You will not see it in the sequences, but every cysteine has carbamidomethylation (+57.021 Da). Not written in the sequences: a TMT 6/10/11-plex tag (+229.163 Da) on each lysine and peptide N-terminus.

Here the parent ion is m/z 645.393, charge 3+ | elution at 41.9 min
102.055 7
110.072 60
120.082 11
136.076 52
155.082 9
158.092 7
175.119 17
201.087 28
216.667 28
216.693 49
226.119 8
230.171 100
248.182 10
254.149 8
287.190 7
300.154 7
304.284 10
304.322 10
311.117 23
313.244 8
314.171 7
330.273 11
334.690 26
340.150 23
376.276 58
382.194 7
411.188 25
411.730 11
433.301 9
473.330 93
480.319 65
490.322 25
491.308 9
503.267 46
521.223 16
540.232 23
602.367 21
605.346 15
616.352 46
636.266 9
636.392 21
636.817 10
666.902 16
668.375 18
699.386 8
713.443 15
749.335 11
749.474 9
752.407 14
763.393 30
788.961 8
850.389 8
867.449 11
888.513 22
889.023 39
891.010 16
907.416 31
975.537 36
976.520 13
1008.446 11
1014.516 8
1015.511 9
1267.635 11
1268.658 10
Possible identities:
1. GAILEFDKPEK, 0.98
Modified residues: only the fixed ones
Chemical formula: C81[13C]12H151N16[15N]3O24
Monoisotopic mass: 1933.1493 Da
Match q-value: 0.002
Organism: Rattus norvegicus
Precursor neutral mass: 1933.157 Da
Order not fixed by the main ion series: I3-E5, F6-D7, P9-E10
Assignments:
mz,ion
376.276,y1+
602.367,y3+
480.319,y4++
788.961,y9++
287.190,b1+
713.443,b5+
975.537,b7+
666.902,b8++
102.055,E immonium
120.082,F immonium
230.171,cleaved tag
Probable second peptide in the scan: GTDIM[Oxidation]YTGTLDCWR/3 at m/z 645.31, with y1+ 175.119, b3+ 503.267, b4+ 616.352, y5+ 749.335, y6+ 850.389, y7+ 907.416

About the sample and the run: The origin of the sample is Rattus norvegicus. Sample details: material: adenohypophysis; multiplexed conditions: negative control and GnRH (gonadorelin) treated. The proteins had been digested by trypsin. Mass spectrometer Q Exactive HF, fragmentation HCD.